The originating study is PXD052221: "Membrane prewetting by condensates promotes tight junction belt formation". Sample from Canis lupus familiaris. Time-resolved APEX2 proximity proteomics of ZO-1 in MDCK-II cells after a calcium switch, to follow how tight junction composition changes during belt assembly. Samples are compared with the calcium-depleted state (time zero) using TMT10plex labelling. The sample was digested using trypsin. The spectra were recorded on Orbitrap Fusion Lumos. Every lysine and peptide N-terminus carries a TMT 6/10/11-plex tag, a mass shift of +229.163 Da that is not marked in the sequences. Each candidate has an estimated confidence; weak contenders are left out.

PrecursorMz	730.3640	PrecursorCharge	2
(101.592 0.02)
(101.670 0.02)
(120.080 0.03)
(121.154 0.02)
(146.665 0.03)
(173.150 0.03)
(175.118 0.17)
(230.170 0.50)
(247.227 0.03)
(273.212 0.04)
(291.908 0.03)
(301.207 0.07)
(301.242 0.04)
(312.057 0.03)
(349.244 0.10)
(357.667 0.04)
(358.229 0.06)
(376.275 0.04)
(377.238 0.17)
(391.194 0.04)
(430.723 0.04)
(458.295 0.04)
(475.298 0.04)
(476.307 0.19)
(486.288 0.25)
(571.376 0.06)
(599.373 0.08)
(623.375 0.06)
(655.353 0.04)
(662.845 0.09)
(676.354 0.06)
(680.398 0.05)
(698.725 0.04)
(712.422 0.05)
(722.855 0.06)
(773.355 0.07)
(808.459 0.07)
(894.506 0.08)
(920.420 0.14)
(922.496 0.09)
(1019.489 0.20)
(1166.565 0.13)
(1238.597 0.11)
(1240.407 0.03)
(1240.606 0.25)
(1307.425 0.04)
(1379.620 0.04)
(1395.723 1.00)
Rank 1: FVFGQNM[Oxidation]SER (prob. 99%)
Theoretical neutral mass: 1458.7128 Da; Precursor neutral mass: 1458.713 Da; Order taken from the database: S8-E9
Ion assignments: 120.08 is imm F, 175.12 is y1, 230.17 is cleaved tag, 349.24 is a1, 377.24 is b1, 391.19 is y3, 458.30 is b2-H2O, 476.31 is b2, 623.38 is b3, 680.40 is b4, 773.36 is y7-CH4SO, 808.46 is b5, 894.51 is a6, 920.42 is y8-CH4SO, 922.50 is b6, 1019.49 is y9-CH4SO